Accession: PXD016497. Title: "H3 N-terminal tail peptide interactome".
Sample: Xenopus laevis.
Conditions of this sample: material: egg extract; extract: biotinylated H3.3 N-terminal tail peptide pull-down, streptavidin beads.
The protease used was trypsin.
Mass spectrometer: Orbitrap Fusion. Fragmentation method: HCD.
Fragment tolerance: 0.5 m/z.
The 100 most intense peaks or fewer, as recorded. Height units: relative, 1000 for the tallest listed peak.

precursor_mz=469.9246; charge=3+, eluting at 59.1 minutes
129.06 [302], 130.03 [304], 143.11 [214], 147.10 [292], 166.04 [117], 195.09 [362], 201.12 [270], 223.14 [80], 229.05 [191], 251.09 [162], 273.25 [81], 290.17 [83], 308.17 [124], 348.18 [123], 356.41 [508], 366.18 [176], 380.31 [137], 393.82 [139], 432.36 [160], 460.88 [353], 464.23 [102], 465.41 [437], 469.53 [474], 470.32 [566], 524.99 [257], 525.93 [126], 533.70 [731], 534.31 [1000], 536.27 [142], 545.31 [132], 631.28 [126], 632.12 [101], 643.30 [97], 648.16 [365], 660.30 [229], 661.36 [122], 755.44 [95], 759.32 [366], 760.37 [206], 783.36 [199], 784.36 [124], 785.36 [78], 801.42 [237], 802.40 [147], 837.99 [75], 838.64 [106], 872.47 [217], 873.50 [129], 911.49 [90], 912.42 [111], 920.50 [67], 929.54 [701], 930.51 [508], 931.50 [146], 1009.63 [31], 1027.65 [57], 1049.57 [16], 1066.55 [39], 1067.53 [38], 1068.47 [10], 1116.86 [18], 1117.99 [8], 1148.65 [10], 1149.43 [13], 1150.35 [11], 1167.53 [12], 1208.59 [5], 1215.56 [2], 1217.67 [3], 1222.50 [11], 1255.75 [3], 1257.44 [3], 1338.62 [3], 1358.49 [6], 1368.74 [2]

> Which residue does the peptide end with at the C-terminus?
K, that is, lysine.

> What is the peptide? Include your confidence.
[+42.0106]-ADIHGLVDRLEK [0.99]

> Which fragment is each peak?
y9++ (533.70), y8+ (929.54), y9+++ (356.41), y8+ iso1 (930.51), y8++ (465.41), y6+ (759.32), y11++ (648.16), y3++ (195.09), y1-NH3+ (130.03), y1-H2O+ (129.06), y1+ (147.10), a2+ (201.12), y9-H2O++ (524.99), y5+ (660.30), y7+ (872.47), y6+ iso1 (760.37), b2+ (229.05), b7-H2O++ or b7-NH3++ (366.18), b8++ or y11+++ (432.36), b5+ (536.27), y10+++ (393.82), y6++ (380.31), y4+ (545.31), y7+ iso1 (873.50), b11++ or b6-H2O+ (631.28), y5+ iso1 (661.36), prec-H2O+++ (464.23), y5-NH3+ (643.30), y8-H2O+ (911.49), y4++ (273.25), y9+ (1066.55)